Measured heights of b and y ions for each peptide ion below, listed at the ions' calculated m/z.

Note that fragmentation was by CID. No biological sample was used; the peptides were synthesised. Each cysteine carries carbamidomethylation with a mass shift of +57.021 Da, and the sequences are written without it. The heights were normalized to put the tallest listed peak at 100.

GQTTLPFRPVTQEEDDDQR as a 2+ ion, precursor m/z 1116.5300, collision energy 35
418.204 13 y3
533.231 26 y4
598.320 1 b6
648.258 8 y5
728.383 1 b13 2+
777.301 11 y6
866.400 11 y14 2+
901.489 10 b8
906.344 3 y7
922.942 7 y15 2+
965.445 1 b17 2+
973.466 3 y16 2+
1023.990 6 y17 2+
1029.474 2 b18 2+
1034.402 2 y8
1097.610 5 b10
1135.450 4 y9
1198.658 3 b11
1326.716 3 b12
1331.571 20 y11
1455.759 14 b13
1487.672 1 y12
1584.802 12 b14
1634.740 1 y13
1699.829 40 b15
1814.856 32 b16
1929.882 100 b17

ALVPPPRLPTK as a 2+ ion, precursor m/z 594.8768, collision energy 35
185.128 2 b2
284.197 2 b3
404.756 4 y7 2+
453.282 100 y8 2+
502.816 7 y9 2+
711.451 2 y6
808.504 4 y7
905.557 21 y8

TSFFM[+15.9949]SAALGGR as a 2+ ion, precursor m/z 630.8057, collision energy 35
232.140 24 y2
272.664 9 y6 2+
289.162 82 y3
316.180 6 y7 2+
336.155 15 b3
389.697 6 y8 2+
402.246 82 y4
463.232 33 y9 2+
473.283 91 y5
483.224 42 b4
536.766 100 y10 2+
544.320 55 y6
580.282 24 y11 2+
717.291 9 b6
778.388 97 y8
788.328 30 b7
859.365 24 b8
925.456 100 y9
972.450 36 b9
1029.471 15 b10
1072.524 27 y10
1086.492 9 b11

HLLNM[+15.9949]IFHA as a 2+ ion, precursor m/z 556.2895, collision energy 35
227.114 18 y2
251.150 51 b2
313.160 1 b5 2+
364.234 8 b3
374.182 11 y3
374.676 3 y6 2+
431.218 1 y7 2+
443.236 4 b7 2+
478.277 12 b4
487.266 10 y4
511.766 100 b8 2+
625.313 3 b5
634.302 3 y5
738.397 15 b6
748.345 24 y6
861.429 75 y7
885.465 36 b7
974.513 15 y8

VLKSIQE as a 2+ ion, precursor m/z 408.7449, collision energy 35
148.060 12 y1
213.160 33 b2
214.647 4 b4 2+
276.119 6 y2
335.218 11 b6 2+
341.255 25 b3
359.211 11 y6 2+
389.203 2 y3
476.235 4 y4
541.371 6 b5
604.330 100 y5
669.429 30 b6
717.414 12 y6

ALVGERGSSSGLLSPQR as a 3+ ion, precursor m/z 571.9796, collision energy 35
175.119 1 y1
185.128 5 b2
200.619 2 y3 2+
244.135 1 y4 2+
284.197 4 b3
300.677 4 y5 2+
303.178 1 y2
357.219 3 y6 2+
385.711 2 b8 2+
400.230 41 y3
429.227 4 b9 2+
472.743 5 b10 2+
487.262 100 y4
501.254 14 b11 2+
516.278 1 y10 2+
544.788 3 y11 2+
557.796 50 b12 2+
600.346 59 y5
614.338 56 b13 2+
626.362 2 b6
657.854 42 b14 2+
687.360 3 y13 2+
713.430 5 y6
715.871 32 y14 2+
765.405 58 y15 2+
770.416 10 b8
857.448 3 b9
944.480 4 b10
1001.501 8 b11
1114.585 9 b12

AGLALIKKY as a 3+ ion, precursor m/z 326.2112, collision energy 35
129.066 6 b2
182.081 2 y1
242.150 1 b3
368.242 12 y6 2+
424.784 44 y7 2+
453.295 100 y8 2+

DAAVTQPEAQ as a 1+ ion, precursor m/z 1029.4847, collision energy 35
357.177 6 b4
444.209 100 y4
458.225 2 b5
572.267 8 y5
586.283 17 b6
673.315 18 y6
683.336 2 b7
772.384 9 y7
812.378 15 b8
843.421 11 y8
883.416 82 b9

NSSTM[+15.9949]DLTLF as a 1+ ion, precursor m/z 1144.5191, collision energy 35
537.197 2 b5
652.224 11 b6
755.364 2 y6
765.308 25 b7
856.412 5 y7
866.356 35 b8
943.444 63 y8
979.440 100 b9
1030.476 2 y9

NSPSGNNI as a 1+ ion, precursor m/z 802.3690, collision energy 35
417.209 2 y4
557.231 5 b6
601.294 100 y6
671.274 9 b7

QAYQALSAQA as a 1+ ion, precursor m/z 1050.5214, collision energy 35
363.166 2 b3
489.267 1 y5
491.225 3 b4
560.304 2 y6
562.262 5 b5
675.346 15 b6
688.362 4 y7
762.378 18 b7
833.415 34 b8
851.426 7 y8
961.474 100 b9

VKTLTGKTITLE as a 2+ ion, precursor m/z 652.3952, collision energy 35
228.171 14 b2
261.145 7 y2
329.218 7 b3
362.192 5 y3
431.748 2 y8 2+
442.302 12 b4
471.803 7 b9 2+
475.276 3 y4
488.290 5 y9 2+
522.327 22 b10 2+
538.814 8 y10 2+
543.350 17 b5
576.324 10 y5
578.869 100 b11 2+
600.372 15 b6
602.861 31 y11 2+
704.419 5 y6
728.466 12 b7
761.440 37 y7
829.514 10 b8
862.488 39 y8
942.598 31 b9
975.572 19 y9
1043.646 22 b10
1076.620 75 y10
1156.730 3 b11

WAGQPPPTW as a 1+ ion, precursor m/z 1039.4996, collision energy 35
403.198 5 y3
500.250 17 y4
540.257 1 b5
597.303 100 y5
637.309 2 b6
835.410 7 b8

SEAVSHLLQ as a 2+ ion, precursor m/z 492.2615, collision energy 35
147.076 18 y1
217.082 24 b2
260.160 10 y2
288.119 16 b3
373.245 4 y3
384.224 6 y7 2+
387.187 12 b4
419.227 6 b8 2+
448.745 4 y8 2+
474.219 23 b5
510.303 6 y4
597.336 26 y5
611.278 4 b6
696.404 14 y6
724.362 17 b7
767.441 42 y7
837.446 100 b8